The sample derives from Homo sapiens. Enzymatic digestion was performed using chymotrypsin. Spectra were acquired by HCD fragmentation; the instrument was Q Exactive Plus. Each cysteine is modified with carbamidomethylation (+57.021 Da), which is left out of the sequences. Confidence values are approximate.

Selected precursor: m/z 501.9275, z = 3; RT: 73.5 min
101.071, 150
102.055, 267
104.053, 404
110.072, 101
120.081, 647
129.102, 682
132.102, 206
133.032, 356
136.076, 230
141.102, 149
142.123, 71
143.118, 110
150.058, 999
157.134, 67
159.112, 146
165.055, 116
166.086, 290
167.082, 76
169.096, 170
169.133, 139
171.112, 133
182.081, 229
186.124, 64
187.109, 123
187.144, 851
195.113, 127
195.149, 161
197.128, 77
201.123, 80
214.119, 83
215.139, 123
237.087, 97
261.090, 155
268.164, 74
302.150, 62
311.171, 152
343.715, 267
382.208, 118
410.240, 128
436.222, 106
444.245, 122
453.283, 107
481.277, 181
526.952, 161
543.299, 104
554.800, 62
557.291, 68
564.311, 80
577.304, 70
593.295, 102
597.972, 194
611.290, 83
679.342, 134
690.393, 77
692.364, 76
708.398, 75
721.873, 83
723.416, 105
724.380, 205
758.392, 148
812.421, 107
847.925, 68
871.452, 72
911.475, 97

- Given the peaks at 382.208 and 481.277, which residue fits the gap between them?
  The difference is 99.069, which corresponds to valine (V), residue mass 99.068.

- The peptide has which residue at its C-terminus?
  Methionine (M).

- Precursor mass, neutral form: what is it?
  Using (m/z − 1.00728) × 3, the mass is 1502.761 Da.

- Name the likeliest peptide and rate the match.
  APVNVTTEVKSVEM
How sure: high

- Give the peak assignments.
  imm. E 102.06, imm. M 104.05, a2 141.10, y1 150.06, b2 169.10, y2-H2O 261.09, b3 268.16, internal PVN 311.17, b4 382.21, internal PVNV 410.24, internal EVKS 444.25, a5 453.28, b5 481.28, b11-H2O++ 554.80, b6-H2O 564.31, y5 593.30, y6 692.36, b8 812.42, b9 911.48

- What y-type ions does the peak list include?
  y1, y5 and y6.

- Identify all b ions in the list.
  b2, b3, b4, b5, b8 and b9.